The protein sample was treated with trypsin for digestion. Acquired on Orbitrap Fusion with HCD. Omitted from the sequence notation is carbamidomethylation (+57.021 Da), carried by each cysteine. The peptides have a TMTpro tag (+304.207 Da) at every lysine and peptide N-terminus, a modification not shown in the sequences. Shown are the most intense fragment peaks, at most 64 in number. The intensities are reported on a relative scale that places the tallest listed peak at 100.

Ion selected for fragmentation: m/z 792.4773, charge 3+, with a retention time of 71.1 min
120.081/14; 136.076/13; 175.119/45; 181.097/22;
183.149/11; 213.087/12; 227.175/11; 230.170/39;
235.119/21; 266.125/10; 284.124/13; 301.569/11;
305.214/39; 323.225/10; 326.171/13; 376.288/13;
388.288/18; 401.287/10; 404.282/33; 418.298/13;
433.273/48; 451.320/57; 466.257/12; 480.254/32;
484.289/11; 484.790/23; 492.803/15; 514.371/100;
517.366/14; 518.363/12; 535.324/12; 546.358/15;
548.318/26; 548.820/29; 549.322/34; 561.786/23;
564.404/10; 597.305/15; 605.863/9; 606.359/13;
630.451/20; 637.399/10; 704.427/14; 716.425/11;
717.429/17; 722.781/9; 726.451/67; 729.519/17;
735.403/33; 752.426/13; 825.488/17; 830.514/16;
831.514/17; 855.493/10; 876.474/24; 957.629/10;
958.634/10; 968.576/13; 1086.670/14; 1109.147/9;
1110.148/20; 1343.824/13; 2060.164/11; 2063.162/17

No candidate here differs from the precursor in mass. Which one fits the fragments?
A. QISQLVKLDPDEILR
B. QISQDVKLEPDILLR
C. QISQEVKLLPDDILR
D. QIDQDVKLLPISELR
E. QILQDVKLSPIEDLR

Final answer: B, QISQDVKLEPDILLR.

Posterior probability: 99%
Fragment matches: 175.119 = y1+, 305.214 = cleaved tag, 326.171 = internal-PDI, 401.287 = y3+, 433.273 = b1+, 484.790 = y8++, 514.371 = y4+, 518.363 = a2+, 546.358 = b2+, 704.427 = b7++, 726.451 = y6+, 825.488 = b9++, 855.493 = y7+, 876.474 = b5+, 968.576 = y8+